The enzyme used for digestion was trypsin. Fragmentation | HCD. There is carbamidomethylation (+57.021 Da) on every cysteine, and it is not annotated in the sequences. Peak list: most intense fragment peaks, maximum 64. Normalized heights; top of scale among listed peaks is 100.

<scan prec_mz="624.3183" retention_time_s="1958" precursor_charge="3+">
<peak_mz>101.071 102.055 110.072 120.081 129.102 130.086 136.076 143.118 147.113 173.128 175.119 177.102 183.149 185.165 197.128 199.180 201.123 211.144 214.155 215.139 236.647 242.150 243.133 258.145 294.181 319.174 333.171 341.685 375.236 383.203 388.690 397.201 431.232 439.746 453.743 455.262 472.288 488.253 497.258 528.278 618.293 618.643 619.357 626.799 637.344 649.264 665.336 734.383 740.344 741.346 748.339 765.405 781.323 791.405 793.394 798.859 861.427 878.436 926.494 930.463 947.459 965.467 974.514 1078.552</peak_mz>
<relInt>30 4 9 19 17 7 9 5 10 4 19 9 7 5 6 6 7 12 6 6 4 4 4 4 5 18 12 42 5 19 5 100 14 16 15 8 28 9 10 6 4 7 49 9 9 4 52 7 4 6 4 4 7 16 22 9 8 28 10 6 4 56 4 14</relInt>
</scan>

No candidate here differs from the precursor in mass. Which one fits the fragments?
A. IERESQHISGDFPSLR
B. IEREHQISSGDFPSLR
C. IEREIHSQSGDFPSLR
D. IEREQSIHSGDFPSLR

Answer: B
Matched fragment ions of the b and y series: 12 for A, 19 for B, 12 for C and 12 for D.

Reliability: confident
Identified fragments: [(175.119, "y(1) +R"), (375.236, "y(3) +SL"), (472.288, "y(4) +P"), (236.647, "y(4)(2+)"), (619.357, "y(5) +F"), (734.383, "y(6) +D"), (791.405, "y(7) +G"), (878.436, "y(8) +S"), (965.467, "y(9) +S"), (1078.552, "y(10) +I"), (243.133, "b(2) +IE"), (528.278, "b(4) +RE"), (665.336, "b(5) +H"), (333.171, "b(5)(2+)"), (793.394, "b(6) +Q"), (397.201, "b(6)(2+)"), (453.743, "b(7)(2+) +I"), (497.258, "b(8)(2+) +S"), (626.799, "b(11)(2+) +SGD"), (455.262, "y(4)-NH3"), (947.459, "y(9)-H2O"), (388.690, "b(6)-NH3(2+)"), (488.253, "b(8)-H2O(2+)"), (740.344, "b(13)-NH3(2+)"), (215.139, "a(2)"), (637.344, "a(5)"), (765.405, "a(6)"), (618.643, "prec-NH3(3+)"), (173.128, "internal IS-CO"), (201.123, "internal IS"), (214.155, "internal QI-CO"), (242.150, "internal QI"), (101.071, "imm Q"), (102.055, "imm E"), (110.072, "imm H"), (120.081, "imm F")]